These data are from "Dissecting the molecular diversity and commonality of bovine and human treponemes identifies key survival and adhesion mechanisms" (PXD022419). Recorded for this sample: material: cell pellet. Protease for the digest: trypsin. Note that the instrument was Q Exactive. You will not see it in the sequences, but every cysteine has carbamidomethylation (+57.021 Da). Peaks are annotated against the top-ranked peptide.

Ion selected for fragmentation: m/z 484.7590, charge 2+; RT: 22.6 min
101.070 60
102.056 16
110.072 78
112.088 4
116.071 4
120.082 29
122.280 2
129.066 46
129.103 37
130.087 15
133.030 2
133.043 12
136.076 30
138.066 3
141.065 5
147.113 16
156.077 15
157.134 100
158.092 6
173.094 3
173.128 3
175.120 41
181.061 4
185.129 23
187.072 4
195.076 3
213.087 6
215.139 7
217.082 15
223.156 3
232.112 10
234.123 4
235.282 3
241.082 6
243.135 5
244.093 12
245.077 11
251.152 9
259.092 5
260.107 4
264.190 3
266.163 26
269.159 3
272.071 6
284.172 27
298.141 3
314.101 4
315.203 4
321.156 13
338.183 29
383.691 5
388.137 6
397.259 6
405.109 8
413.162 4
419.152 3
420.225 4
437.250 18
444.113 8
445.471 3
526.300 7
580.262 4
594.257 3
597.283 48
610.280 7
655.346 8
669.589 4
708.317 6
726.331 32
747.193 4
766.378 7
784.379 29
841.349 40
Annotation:
102.056	imm. E
110.072	imm. H
129.103	y1-H2O
130.087	y1-NH3
147.113	y1
157.134	a2
185.129	b2
266.163	y2-H2O
284.172	y2
383.691	y6-H2O(2+)
388.137	internal EEE
397.259	y3
526.300	y4
655.346	y5
766.378	y6-H2O
784.379	y6
Sequence: ALEEELHK (confidence 99%)
Mods: none | Chemical formula: C42H69N11O15 | Monoisotopic mass: 967.4975 Da | Precursor mass error: +6.2 ppm | Intensity explained: 39% | Cleavages seen: 6 of 7 | From protein: Selenium-dependent molybdenum hydroxylase 1 (HMPREF9195_00863, A0AA87NTT9) | Order not fixed by the main ion series: A1-L2
Another precursor seems to contribute: GADECVYR, charge 2, m/z 485.21; its peaks: b2 129.066, y1 175.120, b3 244.093, y2 338.183, y3 437.250, y4 597.283, y6 841.349